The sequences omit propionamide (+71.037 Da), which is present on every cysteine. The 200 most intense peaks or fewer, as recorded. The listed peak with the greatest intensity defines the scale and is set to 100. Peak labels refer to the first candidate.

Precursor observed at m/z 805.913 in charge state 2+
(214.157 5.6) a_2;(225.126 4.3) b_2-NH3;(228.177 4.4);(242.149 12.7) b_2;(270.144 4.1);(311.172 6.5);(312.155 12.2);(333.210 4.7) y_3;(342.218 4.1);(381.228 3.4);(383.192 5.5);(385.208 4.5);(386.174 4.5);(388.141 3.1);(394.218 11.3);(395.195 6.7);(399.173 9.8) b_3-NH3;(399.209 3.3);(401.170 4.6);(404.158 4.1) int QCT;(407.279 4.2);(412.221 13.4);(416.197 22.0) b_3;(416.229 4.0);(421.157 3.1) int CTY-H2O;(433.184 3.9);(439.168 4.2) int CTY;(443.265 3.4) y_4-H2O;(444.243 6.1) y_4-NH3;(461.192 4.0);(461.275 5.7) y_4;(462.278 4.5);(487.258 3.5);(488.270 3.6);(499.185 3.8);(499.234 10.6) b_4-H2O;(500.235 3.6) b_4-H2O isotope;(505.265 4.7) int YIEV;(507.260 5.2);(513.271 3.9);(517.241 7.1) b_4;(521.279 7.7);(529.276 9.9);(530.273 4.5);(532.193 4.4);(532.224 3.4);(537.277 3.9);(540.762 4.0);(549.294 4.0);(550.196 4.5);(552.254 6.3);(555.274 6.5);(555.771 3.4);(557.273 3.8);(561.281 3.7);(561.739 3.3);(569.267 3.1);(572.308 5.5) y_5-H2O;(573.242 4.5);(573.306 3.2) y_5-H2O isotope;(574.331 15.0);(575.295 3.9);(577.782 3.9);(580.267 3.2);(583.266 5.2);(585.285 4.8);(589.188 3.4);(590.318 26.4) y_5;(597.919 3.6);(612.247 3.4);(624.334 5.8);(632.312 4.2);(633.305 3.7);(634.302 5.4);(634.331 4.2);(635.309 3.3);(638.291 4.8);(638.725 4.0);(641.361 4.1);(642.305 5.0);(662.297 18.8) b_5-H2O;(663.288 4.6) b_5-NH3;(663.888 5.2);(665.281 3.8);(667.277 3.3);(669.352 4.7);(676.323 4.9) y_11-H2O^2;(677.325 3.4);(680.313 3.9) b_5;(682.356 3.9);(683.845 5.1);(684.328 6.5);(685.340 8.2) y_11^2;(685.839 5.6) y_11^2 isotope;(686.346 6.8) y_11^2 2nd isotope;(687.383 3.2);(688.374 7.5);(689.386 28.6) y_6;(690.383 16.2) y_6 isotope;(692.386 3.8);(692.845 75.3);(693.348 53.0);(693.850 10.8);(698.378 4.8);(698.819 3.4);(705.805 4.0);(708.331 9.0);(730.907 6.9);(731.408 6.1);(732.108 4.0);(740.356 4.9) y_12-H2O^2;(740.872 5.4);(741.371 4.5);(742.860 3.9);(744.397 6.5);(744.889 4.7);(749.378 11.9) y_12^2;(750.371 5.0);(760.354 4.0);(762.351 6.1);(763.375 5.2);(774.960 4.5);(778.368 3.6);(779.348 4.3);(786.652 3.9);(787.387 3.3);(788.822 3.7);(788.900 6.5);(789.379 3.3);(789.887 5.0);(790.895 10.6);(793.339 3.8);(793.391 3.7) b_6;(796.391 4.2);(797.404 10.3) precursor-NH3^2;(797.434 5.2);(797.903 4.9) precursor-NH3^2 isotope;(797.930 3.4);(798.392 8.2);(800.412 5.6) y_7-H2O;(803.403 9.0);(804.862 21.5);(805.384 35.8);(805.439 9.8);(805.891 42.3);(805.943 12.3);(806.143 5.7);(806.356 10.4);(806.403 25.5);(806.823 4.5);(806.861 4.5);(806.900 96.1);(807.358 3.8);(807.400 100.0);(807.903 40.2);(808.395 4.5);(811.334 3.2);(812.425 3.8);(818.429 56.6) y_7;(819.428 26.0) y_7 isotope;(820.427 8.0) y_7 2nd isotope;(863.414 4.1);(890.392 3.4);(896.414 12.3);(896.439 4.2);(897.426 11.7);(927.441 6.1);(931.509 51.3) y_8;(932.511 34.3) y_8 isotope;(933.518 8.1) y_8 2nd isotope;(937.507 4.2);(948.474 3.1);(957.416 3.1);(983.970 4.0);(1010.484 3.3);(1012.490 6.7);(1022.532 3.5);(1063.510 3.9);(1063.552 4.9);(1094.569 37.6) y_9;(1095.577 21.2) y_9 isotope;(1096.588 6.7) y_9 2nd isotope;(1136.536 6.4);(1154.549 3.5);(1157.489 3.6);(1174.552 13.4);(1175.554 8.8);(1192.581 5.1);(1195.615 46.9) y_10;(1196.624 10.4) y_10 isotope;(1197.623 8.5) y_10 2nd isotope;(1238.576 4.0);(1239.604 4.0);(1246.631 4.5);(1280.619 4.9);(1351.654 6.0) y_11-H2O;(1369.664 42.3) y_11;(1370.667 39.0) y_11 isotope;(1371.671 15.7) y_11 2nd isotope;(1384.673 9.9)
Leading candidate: LQCTYIEVEQVSK [very strong, 99%]
Modified residues: only the fixed ones | Calculated monoisotopic mass: 1609.8022 Da | Matched intensity: 36% | Cleavages seen: 10 of 12 | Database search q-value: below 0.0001 | Species: Homo sapiens | Precursor neutral mass: 1609.811 Da | Order not fixed by the main ion series: V11-K13

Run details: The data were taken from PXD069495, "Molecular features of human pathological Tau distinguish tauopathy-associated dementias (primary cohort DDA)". This sample is of Homo sapiens origin. Recorded for this sample: material: cerebral cortex; clinical group: Alzheimer disease; extract: sarkosyl-insoluble fraction. Digest: trypsin. Mass spectrometer used: timsTOF Pro.